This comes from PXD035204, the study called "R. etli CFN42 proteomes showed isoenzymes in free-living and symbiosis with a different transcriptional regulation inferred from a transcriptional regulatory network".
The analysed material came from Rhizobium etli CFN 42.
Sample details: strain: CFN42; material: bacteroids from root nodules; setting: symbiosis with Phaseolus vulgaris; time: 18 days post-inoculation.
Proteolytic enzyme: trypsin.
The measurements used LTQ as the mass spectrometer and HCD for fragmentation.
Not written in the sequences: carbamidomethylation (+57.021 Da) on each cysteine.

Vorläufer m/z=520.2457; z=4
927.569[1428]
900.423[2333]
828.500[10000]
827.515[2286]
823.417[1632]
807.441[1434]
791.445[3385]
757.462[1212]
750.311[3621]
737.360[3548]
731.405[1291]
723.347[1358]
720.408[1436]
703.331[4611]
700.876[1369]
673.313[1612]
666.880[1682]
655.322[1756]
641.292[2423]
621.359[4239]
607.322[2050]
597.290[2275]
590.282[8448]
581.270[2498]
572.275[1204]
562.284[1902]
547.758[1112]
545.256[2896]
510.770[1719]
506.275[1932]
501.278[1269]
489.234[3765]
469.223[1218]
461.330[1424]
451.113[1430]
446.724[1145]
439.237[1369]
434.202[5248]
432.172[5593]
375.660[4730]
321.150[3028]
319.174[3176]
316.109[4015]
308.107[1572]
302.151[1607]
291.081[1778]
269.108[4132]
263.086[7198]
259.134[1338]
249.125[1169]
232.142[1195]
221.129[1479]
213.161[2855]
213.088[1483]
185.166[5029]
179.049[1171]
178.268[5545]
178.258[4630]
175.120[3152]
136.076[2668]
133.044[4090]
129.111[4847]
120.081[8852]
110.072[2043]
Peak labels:
175.120 y1+
319.174 y3+
434.202 y4+
581.270 y5+
737.360 y7+
900.423 y8+
547.758 y10++
597.290 y11++
703.331 y13++
469.223 y13+++
269.108 b2+
432.172 b3+
545.256 b4+
673.313 b5+
110.072 imm H
120.081 imm F
136.076 imm Y
Putative peptide: MHYLQPDVGHYGVFN(deam)GSR [99%]
Modified residues: deamidation on N15; Explained intensity: 31%; Bonds covered: 12 of 17; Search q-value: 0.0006; Organism: Rhizobium etli; Residues the ladder does not order: M1-H2, P6-D7, G9-H10, G12-V13, G16-S17